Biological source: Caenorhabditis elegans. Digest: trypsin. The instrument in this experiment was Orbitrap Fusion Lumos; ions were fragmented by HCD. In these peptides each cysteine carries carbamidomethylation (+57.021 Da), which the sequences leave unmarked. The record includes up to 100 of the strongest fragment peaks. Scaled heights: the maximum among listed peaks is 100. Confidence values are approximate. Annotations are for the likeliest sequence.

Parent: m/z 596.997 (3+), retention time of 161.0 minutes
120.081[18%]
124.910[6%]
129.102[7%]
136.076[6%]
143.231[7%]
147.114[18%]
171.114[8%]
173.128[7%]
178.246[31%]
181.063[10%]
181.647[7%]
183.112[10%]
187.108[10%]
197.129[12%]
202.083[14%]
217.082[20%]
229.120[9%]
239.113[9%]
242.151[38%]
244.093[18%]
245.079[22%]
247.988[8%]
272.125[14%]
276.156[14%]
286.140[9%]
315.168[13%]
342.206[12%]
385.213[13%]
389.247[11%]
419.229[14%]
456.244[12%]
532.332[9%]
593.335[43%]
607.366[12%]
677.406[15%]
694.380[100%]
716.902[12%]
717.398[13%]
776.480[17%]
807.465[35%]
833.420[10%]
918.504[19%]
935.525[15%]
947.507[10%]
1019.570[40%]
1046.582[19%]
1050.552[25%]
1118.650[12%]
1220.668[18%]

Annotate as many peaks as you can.
y1 +K 147.114
y2 +E 276.156
y5 +GFI 593.335
y6 +T 694.380
y7 +I 807.465
y8 +Q 935.525
y9 +D 1050.552
y11 +GL 1220.668
b3 +GAI 242.151
y1-H2O 129.102
y8-NH3 918.504
int. GL 171.114
int. LD 229.120
int. DQ 244.093
int. DVG 272.125
int. GLD 286.140
int. ILD 342.206
int. LDVG 385.213
int. ITGF 419.229
Imm-F 120.081

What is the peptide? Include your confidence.
GAILDVGLDQITGFIEK
How sure: 0.99
Next best: -

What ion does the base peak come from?
The peak at m/z 694.380 is the ion y6, which here means the last 6 residues (TGFIEK), charge 1+.

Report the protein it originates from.
rRNA biogenesis protein RRP5 (let-716, Q18038), residues 180 to 196.

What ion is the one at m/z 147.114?
The identity of the m/z 147.114 peak is y1: the last residue (K), charge 1+.

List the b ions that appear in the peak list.
b3.